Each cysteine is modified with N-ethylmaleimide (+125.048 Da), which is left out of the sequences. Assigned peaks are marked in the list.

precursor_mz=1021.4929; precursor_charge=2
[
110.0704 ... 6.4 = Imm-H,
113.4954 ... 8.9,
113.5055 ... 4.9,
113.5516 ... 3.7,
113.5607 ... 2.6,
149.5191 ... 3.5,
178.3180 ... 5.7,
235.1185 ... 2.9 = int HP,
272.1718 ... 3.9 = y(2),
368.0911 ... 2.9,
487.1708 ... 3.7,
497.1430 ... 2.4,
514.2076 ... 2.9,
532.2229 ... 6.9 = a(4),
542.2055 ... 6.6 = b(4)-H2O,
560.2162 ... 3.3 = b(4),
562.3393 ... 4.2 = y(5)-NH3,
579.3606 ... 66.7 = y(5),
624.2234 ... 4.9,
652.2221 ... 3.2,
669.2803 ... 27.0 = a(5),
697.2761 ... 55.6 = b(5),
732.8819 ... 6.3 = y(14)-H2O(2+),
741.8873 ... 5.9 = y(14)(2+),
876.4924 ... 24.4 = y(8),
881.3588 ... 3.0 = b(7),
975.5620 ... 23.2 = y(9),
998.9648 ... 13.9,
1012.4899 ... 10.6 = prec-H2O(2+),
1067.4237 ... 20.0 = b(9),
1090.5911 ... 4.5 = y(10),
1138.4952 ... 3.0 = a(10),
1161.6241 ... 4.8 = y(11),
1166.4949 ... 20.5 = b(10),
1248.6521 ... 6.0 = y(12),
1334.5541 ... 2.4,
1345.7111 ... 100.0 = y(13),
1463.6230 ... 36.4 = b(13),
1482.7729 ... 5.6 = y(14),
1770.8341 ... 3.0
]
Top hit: CPSFHPSADVPAEPPLPR - 0.99
PTMs: only the fixed ones
Chemical formula: C92H136N24O27S
Monoisotopic mass: 2040.9727 Da
Precursor error: -0.7 ppm
Intensity explained: 87%
Protein match: Caffeine-induced death protein 2-domain containing protein (AAT19DRAFT_11760, A0A2S9ZWH2)
Organism: Rhodotorula toruloides
Measured neutral mass: 2040.971 Da
Residues whose order the peaks leave open: C1-F4, P11-E13, P14-L16, P17-R18

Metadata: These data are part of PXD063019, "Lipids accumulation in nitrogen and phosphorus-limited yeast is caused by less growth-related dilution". Species in the dataset: Yarrowia lipolytica and Rhodotorula toruloides. The sample: strain: IFO0880; material: cells; method: label-free data-dependent acquisition, Orbitrap Fusion Lumos. The digesting enzyme was trypsin. Fragmentation by HCD.